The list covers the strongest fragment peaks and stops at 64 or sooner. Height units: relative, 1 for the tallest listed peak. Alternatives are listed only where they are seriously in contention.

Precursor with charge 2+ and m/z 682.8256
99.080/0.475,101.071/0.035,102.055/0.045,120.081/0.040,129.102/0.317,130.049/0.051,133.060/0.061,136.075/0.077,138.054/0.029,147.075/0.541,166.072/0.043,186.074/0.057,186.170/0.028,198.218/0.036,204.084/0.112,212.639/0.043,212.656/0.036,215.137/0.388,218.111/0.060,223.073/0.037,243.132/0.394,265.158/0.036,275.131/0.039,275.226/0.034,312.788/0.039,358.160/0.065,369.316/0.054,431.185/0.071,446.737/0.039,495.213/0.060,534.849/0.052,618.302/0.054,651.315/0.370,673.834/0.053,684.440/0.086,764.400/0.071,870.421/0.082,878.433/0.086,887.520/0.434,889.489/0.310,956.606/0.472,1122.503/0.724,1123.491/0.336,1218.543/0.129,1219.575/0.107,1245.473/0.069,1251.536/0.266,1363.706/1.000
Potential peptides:
  IEDENIRYGGAQ (99%)
Mods: none | Chemical formula: C57H89N17O22 | Monoisotopic mass: 1363.6368 Da | Error: -0.1 ppm | Share of listed intensity explained: 43% | From protein: Troponin I 3 (tni-3, Q9XUN9) | Residues whose order the peaks leave open: Y8-G9
Fragment annotation: 101.071 Imm-Q, 102.055 Imm-E, 130.049 y1-NH3, 136.075 Imm-Y, 147.075 y1, 215.137 a2, 218.111 y2, 243.132 b2, 275.131 y3, 358.160 b3, 495.213 y5, 651.315 y6, 764.400 y7, 870.421 b7, 878.433 y8, 1122.503 y10, 1218.543 b11, 1251.536 y11

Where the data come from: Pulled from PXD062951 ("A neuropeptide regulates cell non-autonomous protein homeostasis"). The sample under study is from Caenorhabditis elegans. Recorded for this sample: material: whole worms (adult hermaphrodites); time: day 2 of adulthood; medium: liquid culture with E. coli OP50; extract: methanol/water/acetic acid peptide extract, delipidated, size-excluded, C18 desalted. The samples were not digested with a protease. Data acquired on Q Exactive.